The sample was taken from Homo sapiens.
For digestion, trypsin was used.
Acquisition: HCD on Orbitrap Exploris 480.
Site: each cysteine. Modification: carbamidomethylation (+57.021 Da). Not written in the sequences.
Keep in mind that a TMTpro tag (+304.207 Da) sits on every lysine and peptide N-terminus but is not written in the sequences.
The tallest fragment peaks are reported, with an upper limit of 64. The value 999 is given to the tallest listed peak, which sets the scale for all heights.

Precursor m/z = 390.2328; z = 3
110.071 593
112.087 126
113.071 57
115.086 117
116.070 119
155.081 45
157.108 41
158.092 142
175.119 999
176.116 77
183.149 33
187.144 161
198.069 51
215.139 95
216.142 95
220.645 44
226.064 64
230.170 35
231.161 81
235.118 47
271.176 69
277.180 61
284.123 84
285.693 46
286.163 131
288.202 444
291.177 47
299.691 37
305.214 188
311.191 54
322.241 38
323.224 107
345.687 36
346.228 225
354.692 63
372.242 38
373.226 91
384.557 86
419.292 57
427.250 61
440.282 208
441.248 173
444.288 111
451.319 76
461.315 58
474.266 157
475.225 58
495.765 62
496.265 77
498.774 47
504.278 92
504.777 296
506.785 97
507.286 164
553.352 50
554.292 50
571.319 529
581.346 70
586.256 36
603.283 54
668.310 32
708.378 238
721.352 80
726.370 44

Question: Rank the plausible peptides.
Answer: RHPGELR
ID confidence: 0.95
Alternatives: n/a

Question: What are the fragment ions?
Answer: 175.119 y1 +R | 288.202 y2 +L | 474.266 y4 +GE | 571.319 y5 +P | 286.163 y5++ | 708.378 y6 +H | 354.692 y6++ | 461.315 b1 +R | 231.161 b1++ | 299.691 b2++ +H | 441.248 b5++ +PGE | 157.108 y1-H2O | 158.092 y1-NH3 | 271.176 y2-NH3 | 554.292 y5-NH3 | 345.687 y6-H2O++ | 581.346 b2-NH3 | 291.177 b2-NH3++ | 384.557 precursor-NH3+++ | 155.081 int PG | 235.118 int HP | 284.123 int PGE | 110.071 immonium H | 112.087 immonium R-NH3 | 305.214 cleaved tag

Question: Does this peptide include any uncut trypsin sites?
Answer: missed=1; after R1.

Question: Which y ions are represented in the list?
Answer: y1, y2, y4, y5 and y6.